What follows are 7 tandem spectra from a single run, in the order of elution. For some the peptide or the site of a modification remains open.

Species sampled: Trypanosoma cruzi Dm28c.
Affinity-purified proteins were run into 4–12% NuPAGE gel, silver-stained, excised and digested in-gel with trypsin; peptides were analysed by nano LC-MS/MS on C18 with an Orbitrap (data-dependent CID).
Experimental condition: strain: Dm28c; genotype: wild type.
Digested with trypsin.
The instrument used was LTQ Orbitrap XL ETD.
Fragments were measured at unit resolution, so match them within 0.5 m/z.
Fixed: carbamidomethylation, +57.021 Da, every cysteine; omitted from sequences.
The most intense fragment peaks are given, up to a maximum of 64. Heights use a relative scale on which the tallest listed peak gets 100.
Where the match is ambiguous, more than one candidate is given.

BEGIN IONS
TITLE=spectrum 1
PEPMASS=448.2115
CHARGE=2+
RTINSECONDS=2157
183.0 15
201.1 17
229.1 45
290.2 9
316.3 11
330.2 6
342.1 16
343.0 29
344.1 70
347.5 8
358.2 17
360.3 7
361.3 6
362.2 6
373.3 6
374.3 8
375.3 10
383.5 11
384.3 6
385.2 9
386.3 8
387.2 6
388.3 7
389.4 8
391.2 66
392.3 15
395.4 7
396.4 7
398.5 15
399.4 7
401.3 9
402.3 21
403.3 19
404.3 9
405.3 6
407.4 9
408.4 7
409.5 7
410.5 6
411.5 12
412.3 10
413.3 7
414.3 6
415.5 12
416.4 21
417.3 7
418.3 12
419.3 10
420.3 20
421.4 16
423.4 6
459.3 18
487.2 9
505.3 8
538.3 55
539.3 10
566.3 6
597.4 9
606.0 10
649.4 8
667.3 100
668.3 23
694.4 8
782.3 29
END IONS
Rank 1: LDEFTS[+27.9949]R
How sure: leaning, 80%
Other possibilities: LDEFT[+27.9949]SR (doubtful, 5%)
The doubt is over which residue is modified.
Source protein: Flagellar calcium-binding protein (TCDM_08082, V5D941)
Protein positions: 80-86
Matched peaks for the first candidate: 667.3 (y5), 391.2 (y3), 538.3 (y4), 229.1 (b2), 782.3 (y6), 668.3 (y5 M+1), 358.2 (b3), 201.1 (a2), 392.3 (y3 M+1), 539.3 (y4 M+1), 487.2 (b4-H2O), 290.2 (y2), 505.3 (b4), 330.2 (a3)

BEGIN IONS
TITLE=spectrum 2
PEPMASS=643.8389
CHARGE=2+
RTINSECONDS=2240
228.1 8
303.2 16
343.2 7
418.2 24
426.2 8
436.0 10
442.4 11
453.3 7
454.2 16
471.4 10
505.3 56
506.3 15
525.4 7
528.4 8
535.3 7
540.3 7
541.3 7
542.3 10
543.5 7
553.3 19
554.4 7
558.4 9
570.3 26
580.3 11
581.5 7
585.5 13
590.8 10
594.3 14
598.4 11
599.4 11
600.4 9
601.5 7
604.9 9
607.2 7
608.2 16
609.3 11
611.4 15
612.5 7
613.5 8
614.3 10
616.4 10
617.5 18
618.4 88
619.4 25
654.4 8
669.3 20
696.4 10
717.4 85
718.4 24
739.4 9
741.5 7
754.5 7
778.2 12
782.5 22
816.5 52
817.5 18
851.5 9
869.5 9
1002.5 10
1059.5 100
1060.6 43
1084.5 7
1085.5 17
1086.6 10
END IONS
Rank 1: VQGGEVVLSN[+0.9840]GAR
How sure: confident, 98%
Other possibilities: none in contention
PTMs: deamidation on N10
Theoretical neutral mass: 1285.6626 Da
Matched peaks: 1059.5 (y11), 618.4 (y6), 717.4 (y7), 505.3 (y5), 816.5 (y8), 1060.6 (y11 M+1), 570.3 (b6), 619.4 (y6 M+1), 418.2 (y4), 718.4 (y7 M+1), 782.5 (b8), 669.3 (b7), 553.3 (b6-NH3), 817.5 (y8 M+1), 454.2 (b5-NH3), 303.2 (y3), 506.3 (y5 M+1), 594.3 (y12²⁺), 471.4 (b5), 1002.5 (y10), 542.3 (a6), 869.5 (b9), 851.5 (b9-H2O), 228.1 (b2), 1084.5 (a12), 554.4 (b6-NH3 M+1), 754.5 (a8), 453.3 (b5-H2O)

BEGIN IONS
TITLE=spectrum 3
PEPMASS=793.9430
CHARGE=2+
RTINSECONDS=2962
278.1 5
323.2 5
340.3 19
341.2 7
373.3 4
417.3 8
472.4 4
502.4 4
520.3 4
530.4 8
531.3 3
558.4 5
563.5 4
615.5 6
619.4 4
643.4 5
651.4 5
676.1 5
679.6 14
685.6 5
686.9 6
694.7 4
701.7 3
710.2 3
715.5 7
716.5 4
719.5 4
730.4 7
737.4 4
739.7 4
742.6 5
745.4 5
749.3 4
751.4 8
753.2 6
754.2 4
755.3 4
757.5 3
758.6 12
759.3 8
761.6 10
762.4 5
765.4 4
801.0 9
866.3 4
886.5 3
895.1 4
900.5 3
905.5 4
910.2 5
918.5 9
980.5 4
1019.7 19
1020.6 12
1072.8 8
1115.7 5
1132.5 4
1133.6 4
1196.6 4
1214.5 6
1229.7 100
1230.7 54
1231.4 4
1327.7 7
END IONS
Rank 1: [+27.9949]-NSKPITEPGYVIIK
How sure: leaning, 80%
Other possibilities: NS[+27.9949]KPITEPGYVIIK (doubtful, 10%)
The doubt is over which residue is modified.
Source protein: C2 domain-containing protein (TCDM_11424, V5B4V3)
Protein positions: 776-789
Matched peaks for the first candidate: 1229.7 (y11), 1230.7 (y11 M+1), 340.3 (b3-H2O), 1019.7 (y9), 679.6 (y12²⁺), 1020.6 (y9 M+1), 918.5 (y8), 1327.7 (b12), 1214.5 (b11), 651.4 (b6-H2O), 1132.5 (y10), 472.4 (y4), 1196.6 (b11-H2O), 373.3 (y3), 900.5 (y8-H2O)

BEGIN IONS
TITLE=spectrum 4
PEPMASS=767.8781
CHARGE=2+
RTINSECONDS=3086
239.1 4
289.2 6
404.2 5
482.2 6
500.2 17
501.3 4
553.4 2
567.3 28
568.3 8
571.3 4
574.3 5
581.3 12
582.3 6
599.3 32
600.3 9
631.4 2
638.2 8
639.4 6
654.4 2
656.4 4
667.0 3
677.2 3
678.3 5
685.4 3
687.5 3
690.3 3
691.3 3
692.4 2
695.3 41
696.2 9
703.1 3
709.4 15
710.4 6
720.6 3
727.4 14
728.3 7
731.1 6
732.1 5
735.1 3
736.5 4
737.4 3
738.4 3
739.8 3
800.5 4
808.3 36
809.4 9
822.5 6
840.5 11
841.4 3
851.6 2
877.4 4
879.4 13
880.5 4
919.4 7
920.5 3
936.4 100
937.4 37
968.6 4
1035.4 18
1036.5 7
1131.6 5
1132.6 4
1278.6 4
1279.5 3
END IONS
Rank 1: [+42.0106]-LTDQVGALQYDNR
How sure: leaning, 80%
Other possibilities: none in contention
Matched peaks: 936.4 (y8), 695.3 (y5), 937.4 (y8 M+1), 808.3 (y6), 599.3 (b5), 567.3 (y4), 1035.4 (y9), 500.2 (b4), 709.4 (b7-H2O), 727.4 (b7), 879.4 (y7), 581.3 (b5-H2O), 840.5 (b8), 809.4 (y6 M+1), 696.2 (y5 M+1), 600.3 (b5 M+1), 568.3 (y4 M+1), 1036.5 (y9 M+1), 919.4 (y8-NH3), 728.3 (b7 M+1), 289.2 (y2), 482.2 (b4-H2O), 822.5 (b8-H2O), 1131.6 (b10), 404.2 (y3), 678.3 (y5-NH3), 239.1 (b2-H2O), 1278.6 (y11), 880.5 (y7 M+1), 571.3 (a5), 656.4 (b6), 501.3 (b4 M+1), 968.6 (b9), 1132.6 (b10 M+1), 690.3 (y12²⁺), 677.2 (y5-H2O), 1279.5 (y11 M+1), 841.4 (b8 M+1), 920.5 (y8-NH3 M+1)

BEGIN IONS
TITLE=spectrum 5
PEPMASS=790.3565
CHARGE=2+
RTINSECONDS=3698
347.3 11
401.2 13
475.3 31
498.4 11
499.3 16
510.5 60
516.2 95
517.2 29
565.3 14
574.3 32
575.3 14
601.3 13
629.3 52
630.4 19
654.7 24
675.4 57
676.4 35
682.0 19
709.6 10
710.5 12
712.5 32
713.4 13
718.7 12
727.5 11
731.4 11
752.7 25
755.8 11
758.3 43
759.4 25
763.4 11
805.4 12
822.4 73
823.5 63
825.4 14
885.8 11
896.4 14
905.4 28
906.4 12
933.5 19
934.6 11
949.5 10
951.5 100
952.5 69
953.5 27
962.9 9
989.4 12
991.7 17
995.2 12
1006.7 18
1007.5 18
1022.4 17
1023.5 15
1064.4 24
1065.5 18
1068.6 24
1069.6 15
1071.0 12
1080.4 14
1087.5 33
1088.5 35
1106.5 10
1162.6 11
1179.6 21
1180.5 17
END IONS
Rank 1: [+26.0157]-DMQDIEFTVQDGR
How sure: fairly confident, 85%
Other possibilities: none in contention
PTMs: an acetaldehyde adduct on the N-terminus
Theoretical neutral mass: 1578.6984 Da
Source protein: pyruvate, phosphate dikinase (TCDM_00696, V5BBD4)
Protein positions: 346-358
Matched peaks: 951.5 (y8), 516.2 (b4), 822.4 (y7), 952.5 (y8 M+1), 675.4 (y6), 629.3 (b5), 758.3 (b6), 1088.5 (b9-NH3), 1087.5 (b9-H2O), 574.3 (y5), 475.3 (y4), 517.2 (b4 M+1), 905.4 (b7), 759.4 (b6 M+1), 1179.6 (y10), 933.5 (y8-H2O), 630.4 (b5 M+1), 1180.5 (y10 M+1), 499.3 (b4-NH3), 575.3 (y5 M+1), 601.3 (a5), 401.2 (b3), 906.4 (b7 M+1), 934.6 (y8-H2O M+1), 347.3 (y3), 1162.6 (y10-NH3)

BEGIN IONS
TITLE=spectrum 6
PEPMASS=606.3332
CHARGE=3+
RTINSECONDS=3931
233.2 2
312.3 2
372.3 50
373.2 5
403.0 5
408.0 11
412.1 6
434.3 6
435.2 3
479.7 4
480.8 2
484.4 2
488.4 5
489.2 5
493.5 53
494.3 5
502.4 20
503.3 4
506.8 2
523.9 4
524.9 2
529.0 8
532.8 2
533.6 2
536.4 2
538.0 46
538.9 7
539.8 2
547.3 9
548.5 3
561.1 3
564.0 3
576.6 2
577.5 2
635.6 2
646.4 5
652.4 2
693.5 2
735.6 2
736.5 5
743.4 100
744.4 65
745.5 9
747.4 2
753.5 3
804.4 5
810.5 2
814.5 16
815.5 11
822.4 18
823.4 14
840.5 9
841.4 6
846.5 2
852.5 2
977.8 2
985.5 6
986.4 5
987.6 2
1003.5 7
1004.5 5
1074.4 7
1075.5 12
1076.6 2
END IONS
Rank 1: [+42.0106]-IHFVLTSYAPVISAEK
How sure: leaning, 65%
Other possibilities: none in contention
Matched peaks: 743.4 (y7), 493.5 (b8-H2O²⁺), 372.3 (y7²⁺), 538.0 (b9²⁺), 502.4 (b8²⁺), 822.4 (b7-H2O or y15-H2O²⁺), 814.5 (y8), 408.0 (y8²⁺), 815.5 (y8 M+1), 547.3 (y5), 840.5 (b7), 529.0 (b9-H2O²⁺), 1003.5 (b8), 412.1 (a3), 434.3 (y4), 985.5 (b8-H2O), 646.4 (y6), 1004.5 (b8 M+1), 489.2 (y9²⁺), 753.5 (b6), 652.4 (b5)

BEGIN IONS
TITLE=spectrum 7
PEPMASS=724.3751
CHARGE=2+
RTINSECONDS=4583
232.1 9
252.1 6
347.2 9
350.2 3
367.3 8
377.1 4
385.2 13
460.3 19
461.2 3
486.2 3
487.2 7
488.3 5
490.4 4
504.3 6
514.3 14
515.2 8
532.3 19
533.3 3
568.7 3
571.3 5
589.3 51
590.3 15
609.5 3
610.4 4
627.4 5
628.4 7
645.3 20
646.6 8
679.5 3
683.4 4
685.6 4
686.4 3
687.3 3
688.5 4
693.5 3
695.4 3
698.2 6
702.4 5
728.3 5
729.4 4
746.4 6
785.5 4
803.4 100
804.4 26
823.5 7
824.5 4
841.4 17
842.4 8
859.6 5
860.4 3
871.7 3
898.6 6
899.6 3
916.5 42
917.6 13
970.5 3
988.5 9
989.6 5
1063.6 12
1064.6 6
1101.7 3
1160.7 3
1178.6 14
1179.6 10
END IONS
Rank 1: [+42.0106]-LNDFLTLELDGR
How sure: leaning, 80%
Other possibilities: none in contention
Matched peaks: 803.4 (y7), 589.3 (y5), 916.5 (y8), 804.4 (y7 M+1), 645.3 (b5), 532.3 (b4), 460.3 (y4), 841.4 (b7-H2O), 590.3 (y5 M+1), 1178.6 (y10), 514.3 (b4-H2O), 917.6 (y8 M+1), 385.2 (b3), 1063.6 (y9), 1179.6 (y10 M+1), 988.5 (b8), 347.2 (y3), 232.1 (y2), 367.3 (b3-H2O), 628.4 (b5-NH3), 746.4 (b6), 1064.6 (y9 M+1), 504.3 (a4), 252.1 (b2-H2O), 702.4 (y6), 859.6 (b7), 728.3 (b6-H2O), 989.6 (b8 M+1), 627.4 (b5-H2O), 571.3 (y5-H2O), 785.5 (y7-H2O), 970.5 (b8-H2O), 533.3 (b4 M+1), 1101.7 (b9), 461.2 (y4 M+1), 860.4 (b7 M+1), 1160.7 (y10-H2O)